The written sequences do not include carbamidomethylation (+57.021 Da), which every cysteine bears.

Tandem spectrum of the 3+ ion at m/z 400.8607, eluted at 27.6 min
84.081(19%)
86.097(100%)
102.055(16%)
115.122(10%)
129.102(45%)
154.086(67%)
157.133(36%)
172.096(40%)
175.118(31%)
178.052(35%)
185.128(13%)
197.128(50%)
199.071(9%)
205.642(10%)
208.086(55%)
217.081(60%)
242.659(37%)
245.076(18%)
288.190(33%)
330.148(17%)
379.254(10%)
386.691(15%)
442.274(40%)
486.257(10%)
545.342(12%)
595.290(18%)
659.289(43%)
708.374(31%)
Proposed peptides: {"DEAIIAEM(ox)HR": 0.90}
PTMs: oxidation on M8
Theoretical neutral mass: 1199.5605 Da
Precursor error: -0.2 ppm
Intensity explained: 40%
Protein: Methyltransferase (RAM_16485, A0A9R0NWE2)
Position in protein: 61-70
Protein's organism: Amycolatopsis mediterranei
Residues the ladder does not order: D1-E2, A3-I4, A6-H9
Assigned peaks: 86.10 [L/I immonium], 102.06 [E immonium], 175.12 [y1], 217.08 [a2], 245.08 [b2], 330.15 [y5^2], 386.69 [y6^2], 595.29 [y5-64], 659.29 [y5], 708.37 [y6-64]

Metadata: Sample source (organism): Amycolatopsis mediterranei S699. Experimental condition: material: cells. The sample was digested using trypsin. MS/MS acquired on Q Exactive.